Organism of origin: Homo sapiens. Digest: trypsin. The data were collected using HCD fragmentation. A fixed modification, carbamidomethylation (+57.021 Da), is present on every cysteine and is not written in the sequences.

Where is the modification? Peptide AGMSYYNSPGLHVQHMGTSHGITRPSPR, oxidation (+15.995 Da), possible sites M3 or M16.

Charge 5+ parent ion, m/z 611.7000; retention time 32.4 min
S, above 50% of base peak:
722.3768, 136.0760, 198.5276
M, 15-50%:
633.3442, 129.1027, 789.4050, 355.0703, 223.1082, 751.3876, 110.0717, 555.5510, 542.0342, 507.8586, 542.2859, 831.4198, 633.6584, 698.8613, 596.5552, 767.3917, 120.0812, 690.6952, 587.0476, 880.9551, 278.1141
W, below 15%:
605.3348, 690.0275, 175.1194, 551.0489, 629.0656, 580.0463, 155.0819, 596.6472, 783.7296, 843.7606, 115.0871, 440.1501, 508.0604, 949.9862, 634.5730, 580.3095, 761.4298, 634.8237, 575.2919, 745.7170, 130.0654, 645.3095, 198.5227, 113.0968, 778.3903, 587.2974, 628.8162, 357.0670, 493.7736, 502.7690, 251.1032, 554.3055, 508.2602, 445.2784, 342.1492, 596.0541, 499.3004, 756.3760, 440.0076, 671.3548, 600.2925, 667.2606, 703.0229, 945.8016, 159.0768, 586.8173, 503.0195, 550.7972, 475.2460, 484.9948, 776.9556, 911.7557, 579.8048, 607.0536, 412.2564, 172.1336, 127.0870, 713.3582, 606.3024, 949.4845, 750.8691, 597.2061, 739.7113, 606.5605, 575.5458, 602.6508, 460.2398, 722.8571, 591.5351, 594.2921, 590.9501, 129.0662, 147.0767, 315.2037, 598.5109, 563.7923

On the basis of y20+++ at 722.3768, y21+++ at 751.3876 and y22+++ at 789.4050, the site that fits is M3, not M16. M3 is the modified position, so the peptide reads AGM[Oxidation]SYYNSPGLHVQHMGTSHGITRPSPR.

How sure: 0.90
Peak labels: imm. H = 110.0717; b2 = 129.0662; imm. Y = 136.0760; y1 = 175.1194; y10++ = 554.3055; y12++ = 633.3442; y19+++ = 690.0275; y13++ = 698.8613; y20+++ = 722.3768; y21+++ = 751.3876; y14++ = 767.3917; y22+++ = 789.4050; y15++ = 831.4198; y23+++ = 843.7606; y16++ = 880.9551; y17++ = 949.4845